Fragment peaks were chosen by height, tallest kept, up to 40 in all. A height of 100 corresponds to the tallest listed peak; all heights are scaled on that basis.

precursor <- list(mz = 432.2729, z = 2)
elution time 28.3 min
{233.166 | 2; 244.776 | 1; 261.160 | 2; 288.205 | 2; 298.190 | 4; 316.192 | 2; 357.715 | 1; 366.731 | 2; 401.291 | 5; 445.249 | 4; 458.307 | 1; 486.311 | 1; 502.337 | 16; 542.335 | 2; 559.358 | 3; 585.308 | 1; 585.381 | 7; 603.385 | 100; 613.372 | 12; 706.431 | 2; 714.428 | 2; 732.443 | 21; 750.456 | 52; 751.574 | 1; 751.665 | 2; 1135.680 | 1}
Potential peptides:
#1 LFTTLIR 99%
Modifications: none
Chemical formula: C41H70N10O10
Precursor error: +4.2 ppm
Bond coverage: 5 of 6
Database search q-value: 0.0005
Residues whose order the peaks leave open: I6-R7
Annotation: 233.166 -> a2, 261.160 -> b2, 288.205 -> y2, 401.291 -> y3, 445.249 -> b4-H2O, 502.337 -> y4, 585.381 -> y5-H2O, 603.385 -> y5, 732.443 -> y6-H2O, 750.456 -> y6

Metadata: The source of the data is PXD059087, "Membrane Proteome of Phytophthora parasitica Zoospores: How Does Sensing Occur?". Sample organism: Phytophthora nicotianae. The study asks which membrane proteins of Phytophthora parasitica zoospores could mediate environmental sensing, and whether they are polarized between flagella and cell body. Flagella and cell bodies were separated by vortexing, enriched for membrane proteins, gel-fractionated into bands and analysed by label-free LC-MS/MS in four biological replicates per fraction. Sample conditions: material: zoospore flagella membrane fraction; time: zoospore stage; medium: V8 liquid medium, then 2% water agar for 7 days, zoospores released in water; extract: membrane-enriched (Mem-PER), SDS-PAGE gel band in-gel tryptic digest. Digested with trypsin. These spectra were measured on timsTOF Pro.